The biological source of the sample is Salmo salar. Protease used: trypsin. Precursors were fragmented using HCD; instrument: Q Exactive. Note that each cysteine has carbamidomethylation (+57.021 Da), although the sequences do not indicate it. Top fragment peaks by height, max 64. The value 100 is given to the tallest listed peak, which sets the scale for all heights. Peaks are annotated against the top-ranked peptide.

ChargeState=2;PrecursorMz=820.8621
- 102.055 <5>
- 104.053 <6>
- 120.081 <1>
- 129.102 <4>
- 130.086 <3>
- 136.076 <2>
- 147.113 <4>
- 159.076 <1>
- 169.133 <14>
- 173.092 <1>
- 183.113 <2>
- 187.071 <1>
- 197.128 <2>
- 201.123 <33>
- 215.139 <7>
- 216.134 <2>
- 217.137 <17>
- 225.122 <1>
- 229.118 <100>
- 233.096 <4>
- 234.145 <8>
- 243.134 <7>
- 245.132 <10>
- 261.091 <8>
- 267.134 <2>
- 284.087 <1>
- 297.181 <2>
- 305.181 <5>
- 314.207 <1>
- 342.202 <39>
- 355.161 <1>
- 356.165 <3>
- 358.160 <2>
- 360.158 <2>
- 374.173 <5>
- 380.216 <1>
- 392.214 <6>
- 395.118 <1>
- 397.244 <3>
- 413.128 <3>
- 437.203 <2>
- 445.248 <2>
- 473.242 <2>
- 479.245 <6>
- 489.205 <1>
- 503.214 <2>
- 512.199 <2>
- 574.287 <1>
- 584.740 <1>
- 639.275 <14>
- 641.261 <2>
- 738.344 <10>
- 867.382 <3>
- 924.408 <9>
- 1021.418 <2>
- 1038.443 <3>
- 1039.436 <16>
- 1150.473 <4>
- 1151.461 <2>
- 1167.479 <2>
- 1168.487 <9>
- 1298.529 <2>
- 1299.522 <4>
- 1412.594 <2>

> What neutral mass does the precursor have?
Neutral mass = 2 × (m/z − 1.00728) = 1639.710 Da.

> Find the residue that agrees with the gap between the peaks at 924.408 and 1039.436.
A residue mass of 115.027, that of asparagine (N) with deamidation, matches the observed gap of 115.028.

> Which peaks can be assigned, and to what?
147.113	y1 +K
234.145	y2 +S
305.181	y3 +A
392.214	y4 +S
479.245	y5 +S
639.275	y6 +C
738.344	y7 +V
867.382	y8 +E
924.408	y9 +G
1039.436	y10 +N(+0.98)
1168.487	y11 +E
584.740	y11^2
1299.522	y12 +M
1412.594	y13 +L
229.118	b2 +VE
342.202	b3 +L
473.242	b4 +M
129.102	y1-H2O
130.086	y1-NH3
216.134	y2-H2O
1021.418	y10-H2O
1150.473	y11-H2O
1151.461	y11-NH3
641.261	y12-H2O^2
201.123	a2
314.207	a3
445.248	a4
159.076	SA internal
187.071	GE internal
215.139	EL-CO internal
217.137	LM-CO internal
225.122	EL-H2O internal
233.096	ME-CO internal
243.134	EL internal
245.132	LM internal
261.091	ME internal
356.165	ELM-H2O internal
374.173	ELM internal
489.205	LMEN(+0.98) internal
503.214	ELME internal
102.055	immonium E
104.053	immonium M

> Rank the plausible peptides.
VELMEN(+0.98)GEVCSSASK 99%